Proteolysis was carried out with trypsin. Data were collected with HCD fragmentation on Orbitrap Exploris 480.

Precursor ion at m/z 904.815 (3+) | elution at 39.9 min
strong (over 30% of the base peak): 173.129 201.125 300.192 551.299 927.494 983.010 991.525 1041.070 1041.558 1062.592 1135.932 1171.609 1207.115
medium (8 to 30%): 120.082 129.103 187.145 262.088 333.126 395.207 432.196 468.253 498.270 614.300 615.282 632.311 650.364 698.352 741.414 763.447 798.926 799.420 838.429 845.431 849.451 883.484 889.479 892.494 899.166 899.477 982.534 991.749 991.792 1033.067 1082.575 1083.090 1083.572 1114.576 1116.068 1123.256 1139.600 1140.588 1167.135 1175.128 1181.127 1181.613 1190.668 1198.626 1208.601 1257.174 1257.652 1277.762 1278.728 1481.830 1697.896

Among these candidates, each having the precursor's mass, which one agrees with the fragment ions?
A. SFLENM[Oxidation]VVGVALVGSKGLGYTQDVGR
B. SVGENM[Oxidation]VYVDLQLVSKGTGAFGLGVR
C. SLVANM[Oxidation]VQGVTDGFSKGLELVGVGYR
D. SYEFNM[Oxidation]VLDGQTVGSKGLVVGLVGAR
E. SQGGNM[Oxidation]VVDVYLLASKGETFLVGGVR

Choice C (SLVANM[Oxidation]VQGVTDGFSKGLELVGVGYR).

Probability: 99%
Peak identities: 120.082 imm F, 173.129 a2, 201.125 b2, 262.088 int NM[Oxidation], 300.192 b3, 333.126 int ANM[Oxidation], 395.207 y3, 432.196 int VANM[Oxidation], 468.253 b5-17, 551.299 y5, 614.300 b6-18, 615.282 b6-17, 632.311 b6, 650.364 y6, 741.414 y14^2+, 763.447 y7, 798.926 y15^2+, 845.431 b17-18^2+, 849.451 y16^2+, 883.484 precursor-64^3+, 892.494 y8, 927.494 y18^2+, 982.534 y19-18^2+, 983.010 y19-17^2+, 991.525 y19^2+, 1041.070 y20^2+, 1062.592 y10, 1082.575 y21-64^2+, 1114.576 y21^2+, 1139.600 y22-64^2+, 1171.609 y22^2+, 1207.115 y23^2+, 1481.830 y14, 1697.896 y16